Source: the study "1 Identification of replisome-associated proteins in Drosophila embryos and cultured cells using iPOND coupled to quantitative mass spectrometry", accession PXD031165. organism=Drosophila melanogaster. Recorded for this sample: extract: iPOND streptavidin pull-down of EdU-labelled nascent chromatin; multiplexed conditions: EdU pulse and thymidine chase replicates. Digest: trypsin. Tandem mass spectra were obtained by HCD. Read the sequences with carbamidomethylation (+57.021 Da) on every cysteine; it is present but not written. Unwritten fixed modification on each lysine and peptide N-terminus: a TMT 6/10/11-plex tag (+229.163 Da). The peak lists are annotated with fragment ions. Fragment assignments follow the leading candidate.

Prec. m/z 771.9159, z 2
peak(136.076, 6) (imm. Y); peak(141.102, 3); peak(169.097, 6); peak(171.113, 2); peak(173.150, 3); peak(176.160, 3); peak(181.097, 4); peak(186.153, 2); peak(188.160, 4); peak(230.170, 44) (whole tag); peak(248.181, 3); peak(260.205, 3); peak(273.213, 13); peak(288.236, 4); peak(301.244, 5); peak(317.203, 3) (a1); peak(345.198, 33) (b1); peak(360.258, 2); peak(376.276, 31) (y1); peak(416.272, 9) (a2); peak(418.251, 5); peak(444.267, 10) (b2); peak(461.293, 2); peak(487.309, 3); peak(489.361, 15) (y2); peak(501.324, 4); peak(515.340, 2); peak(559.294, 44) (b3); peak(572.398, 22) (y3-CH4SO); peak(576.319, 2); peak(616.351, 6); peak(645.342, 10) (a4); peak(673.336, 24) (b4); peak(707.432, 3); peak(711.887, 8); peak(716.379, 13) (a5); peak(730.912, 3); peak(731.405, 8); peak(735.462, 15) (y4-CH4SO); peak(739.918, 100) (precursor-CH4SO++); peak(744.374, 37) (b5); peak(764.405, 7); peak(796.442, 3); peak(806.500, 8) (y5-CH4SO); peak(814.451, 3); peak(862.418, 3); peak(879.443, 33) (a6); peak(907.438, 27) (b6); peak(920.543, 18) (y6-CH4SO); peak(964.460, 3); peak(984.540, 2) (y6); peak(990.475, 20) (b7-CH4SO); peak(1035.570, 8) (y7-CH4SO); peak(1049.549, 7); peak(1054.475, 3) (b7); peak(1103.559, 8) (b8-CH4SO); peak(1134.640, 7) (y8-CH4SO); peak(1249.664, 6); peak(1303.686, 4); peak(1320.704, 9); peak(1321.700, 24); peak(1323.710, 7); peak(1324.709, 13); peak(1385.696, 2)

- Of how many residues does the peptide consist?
  9 residues long.

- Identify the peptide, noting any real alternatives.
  {"DVDNAYM[Oxidation]IK": "confident, 99%"}

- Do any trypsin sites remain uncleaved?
  No.

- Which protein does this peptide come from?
  Keratin, type II cytoskeletal 2 epidermal (KRT2, P35908, Homo sapiens), residues 288 to 296.